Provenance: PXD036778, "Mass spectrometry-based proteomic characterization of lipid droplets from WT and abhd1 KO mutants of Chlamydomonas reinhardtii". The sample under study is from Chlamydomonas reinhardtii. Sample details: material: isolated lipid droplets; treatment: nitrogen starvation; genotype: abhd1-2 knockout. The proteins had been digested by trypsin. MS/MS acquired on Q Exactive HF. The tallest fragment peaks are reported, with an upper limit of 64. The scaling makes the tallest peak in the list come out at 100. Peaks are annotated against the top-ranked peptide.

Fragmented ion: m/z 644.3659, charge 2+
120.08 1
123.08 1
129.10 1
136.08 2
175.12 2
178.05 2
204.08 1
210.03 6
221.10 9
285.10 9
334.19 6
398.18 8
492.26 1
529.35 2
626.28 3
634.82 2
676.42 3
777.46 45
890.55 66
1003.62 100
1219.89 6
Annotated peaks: 175.12 y1 +R, 529.35 y4 +LQL, 676.42 y5 +F, 777.46 y6 +T, 890.55 y7 +I, 1003.62 y8 +L, 285.10 b2 +M[Oxidation]H, 398.18 b3 +L, 221.10 b2-CH4SO, 334.19 b3-CH4SO, 492.26 b8-NH3 2+, 120.08 immonium F
Leading candidate: M[Oxidation]HLITFLQLR (0.99)
Modified residues: oxidation on M1
Molecular formula: C59H98N16O14S
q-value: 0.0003
Measured neutral mass: 1286.717 Da
Stretches of unproven order: M1-H2, L7-L9